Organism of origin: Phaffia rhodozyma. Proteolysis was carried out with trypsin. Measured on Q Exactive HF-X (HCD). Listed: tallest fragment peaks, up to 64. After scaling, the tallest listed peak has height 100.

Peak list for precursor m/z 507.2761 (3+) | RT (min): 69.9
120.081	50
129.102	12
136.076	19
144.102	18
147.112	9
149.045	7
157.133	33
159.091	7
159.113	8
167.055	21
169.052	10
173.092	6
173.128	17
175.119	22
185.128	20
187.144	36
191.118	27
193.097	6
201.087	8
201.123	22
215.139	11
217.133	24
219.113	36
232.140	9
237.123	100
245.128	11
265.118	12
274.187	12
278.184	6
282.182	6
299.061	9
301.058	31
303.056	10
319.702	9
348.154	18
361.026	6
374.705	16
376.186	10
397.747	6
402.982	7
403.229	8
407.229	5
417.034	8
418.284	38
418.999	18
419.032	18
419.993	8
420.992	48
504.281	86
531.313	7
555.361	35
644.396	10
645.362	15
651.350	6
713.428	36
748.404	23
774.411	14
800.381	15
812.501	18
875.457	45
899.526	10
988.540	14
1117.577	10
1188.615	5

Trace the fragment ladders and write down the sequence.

Neutral precursor mass: 1518.806 Da, from m/z 507.2761 at charge 3+.

Take water plus a proton (19.018) as the start and read the y series from the C-terminus:
y1 175.119: +156.101 = R
y2 274.187: +99.068 = V
y 774.411: +500.224 = a stretch of undetermined residues
y 988.540: +214.129 = a gap that may be L/I + T (this step gives no order)
y 1188.615: +200.075 = a gap that may be A + E (this step gives no order)
Mass difference, last y ion to MH+: 331.20 = a stretch of undetermined residues

b ladder, starting at 1.007 for a proton, read from the N-terminus:
b2 185.128: +184.121 = a gap that may be A + L/I (this step gives no order)
b4 403.229: +218.101 = a gap that may be A + F (this step gives no order)
b6 645.362: +242.133 = a gap that may be E + L/I, or K + N (this step gives no order)
b8 875.457: +230.095 = a gap that may be E + T, or M + V (this step gives no order)
b 1117.577: +242.120 = a gap that may be E + L/I, or K + N, or N + Q (this step gives no order)
Beyond the last b ion, up to the whole peptide (MH+, less water): 384.23 = a stretch of undetermined residues

Joining the ladders at b 185.128 and y 1188.615: 147.08 = F
Joining the ladders at b 403.229 and y 1188.615: 71.02 = A
Joining the ladders at b 403.229 and y 988.540: 129.05 = E
Joining the ladders at b 645.362 and y 988.540: 113.08 = L/I
Joining the ladders at b 645.362 and y 774.411: 101.05 = T
Joining the ladders at b 875.457 and y 774.411: 129.05 = E
Joining the ladders at b 1117.577 and y 274.187: 129.06 = E

Partial sequence: <gap 184.121>FAELTE<gap 242.120>EVR. Any L could be I.

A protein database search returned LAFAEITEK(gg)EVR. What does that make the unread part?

Gap 184.121 -> LA (184.121)
Gap 242.120 -> K(gg) (242.138)
Its calculated mass is 1518.804 Da, and the precursor gives 1518.806.

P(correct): 99%
Assigned peaks: 175.119 y1+, 274.187 y2+, 774.411 y5+, 988.540 y7+, 1188.615 y9+, 185.128 b2+, 403.229 b4+, 645.362 b6+, 875.457 b8+, 1117.577 b9+, 157.133 a2+, 348.154 FAE internal, 120.081 F immonium